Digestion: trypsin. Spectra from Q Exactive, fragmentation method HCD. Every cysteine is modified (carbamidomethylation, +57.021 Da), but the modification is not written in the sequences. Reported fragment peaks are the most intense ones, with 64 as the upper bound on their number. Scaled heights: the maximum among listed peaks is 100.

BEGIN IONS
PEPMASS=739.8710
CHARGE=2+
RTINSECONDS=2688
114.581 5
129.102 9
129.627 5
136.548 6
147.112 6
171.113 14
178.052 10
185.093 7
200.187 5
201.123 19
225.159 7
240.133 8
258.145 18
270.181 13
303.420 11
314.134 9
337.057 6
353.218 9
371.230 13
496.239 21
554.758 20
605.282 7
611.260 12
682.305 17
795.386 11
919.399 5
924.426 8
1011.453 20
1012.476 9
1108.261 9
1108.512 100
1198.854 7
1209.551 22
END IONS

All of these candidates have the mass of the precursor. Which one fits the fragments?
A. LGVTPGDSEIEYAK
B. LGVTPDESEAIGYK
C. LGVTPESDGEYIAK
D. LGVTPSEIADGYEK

LGVTPSEIADGYEK, candidate D. Totals of matched b and y ions: 9 for A, 9 for B, 10 for C and 14 for D.

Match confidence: 99%
Peak assignments: 147.11: y1, 496.24: y4, 611.26: y5, 682.31: y6, 795.39: y7, 924.43: y8, 1011.45: y9, 1108.51: y10, 554.76: y10(2+), 1209.55: y11, 605.28: y11(2+), 171.11: b2, 270.18: b3, 371.23: b4, 129.10: y1-18, 258.15: y2-18, 353.22: b4-18, 185.09: int(PS), 201.12: int(VT), 314.13: int(PSE)